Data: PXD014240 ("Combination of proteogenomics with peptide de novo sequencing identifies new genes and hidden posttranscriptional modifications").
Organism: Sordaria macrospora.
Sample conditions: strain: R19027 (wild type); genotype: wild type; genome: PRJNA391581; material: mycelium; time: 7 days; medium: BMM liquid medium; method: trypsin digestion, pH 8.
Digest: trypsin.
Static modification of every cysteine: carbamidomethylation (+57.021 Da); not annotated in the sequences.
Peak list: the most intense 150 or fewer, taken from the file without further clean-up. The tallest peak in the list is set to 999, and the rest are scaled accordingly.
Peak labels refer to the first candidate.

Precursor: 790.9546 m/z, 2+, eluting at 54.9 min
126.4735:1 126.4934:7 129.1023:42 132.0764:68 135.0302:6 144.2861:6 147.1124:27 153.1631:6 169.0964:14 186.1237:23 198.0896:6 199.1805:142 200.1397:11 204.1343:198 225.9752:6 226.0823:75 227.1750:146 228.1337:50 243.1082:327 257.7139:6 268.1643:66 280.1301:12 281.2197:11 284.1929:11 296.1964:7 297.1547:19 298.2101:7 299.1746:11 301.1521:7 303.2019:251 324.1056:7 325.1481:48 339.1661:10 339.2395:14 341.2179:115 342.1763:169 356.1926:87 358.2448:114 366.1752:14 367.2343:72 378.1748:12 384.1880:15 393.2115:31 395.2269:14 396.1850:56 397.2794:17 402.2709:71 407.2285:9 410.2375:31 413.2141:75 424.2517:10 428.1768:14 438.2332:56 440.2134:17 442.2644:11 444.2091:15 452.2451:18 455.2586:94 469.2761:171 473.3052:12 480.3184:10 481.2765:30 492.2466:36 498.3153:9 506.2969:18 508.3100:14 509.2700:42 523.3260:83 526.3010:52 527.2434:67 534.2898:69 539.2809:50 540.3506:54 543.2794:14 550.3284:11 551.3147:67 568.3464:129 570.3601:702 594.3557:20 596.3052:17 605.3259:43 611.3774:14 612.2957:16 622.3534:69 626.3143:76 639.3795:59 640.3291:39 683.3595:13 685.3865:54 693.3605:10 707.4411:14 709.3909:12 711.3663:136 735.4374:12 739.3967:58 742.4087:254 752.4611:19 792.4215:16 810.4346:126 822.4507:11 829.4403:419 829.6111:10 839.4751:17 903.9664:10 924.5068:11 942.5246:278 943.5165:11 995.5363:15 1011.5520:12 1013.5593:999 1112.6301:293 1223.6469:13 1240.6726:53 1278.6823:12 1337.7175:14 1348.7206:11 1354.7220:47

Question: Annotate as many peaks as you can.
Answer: y1 +K = 147.1124, y2 +G = 204.1343, y3 +V = 303.2019, y4 +V = 402.2709, y5 +A = 473.3052, y6 +P = 570.3601, y7 +D = 685.3865, y8 +G = 742.4087, y9 +S = 829.4403, y10 +L = 942.5246, y11 +A = 1013.5593, y12 +V = 1112.6301, y14 +NQ = 1354.7220, b2 +LL = 227.1750, b3 +N = 341.2179, b4 +Q = 469.2761, b5 +V = 568.3464, b6 +A = 639.3795, b7 +L = 752.4611, b10 +SGD = 1011.5520, y1-H2O = 129.1023, y2-H2O = 186.1237, y10-H2O = 924.5068, b4-NH3 = 452.2451, b5-H2O = 550.3284, b5-NH3 = 551.3147, b6-NH3 = 622.3534, b7-NH3 = 735.4374, a2 = 199.1805, a5 = 540.3506, int. PA = 169.0964, int. LN-CO = 200.1397, int. LN = 228.1337, int. NQ = 243.1082, int. PAV = 268.1643, int. NQV = 342.1763, int. LNQ = 356.1926, int. PAVV = 367.2343, int. NQVA = 413.2141, int. PAVVG = 424.2517, int. LNQV = 455.2586

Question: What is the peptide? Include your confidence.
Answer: {"LLNQVALSGDPAVVGK": 0.99}

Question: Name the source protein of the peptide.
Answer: TATA-binding protein interacting (TIP20) domain-containing protein (SMACR_07972, A0A8S8ZMD9), residues 892 to 907.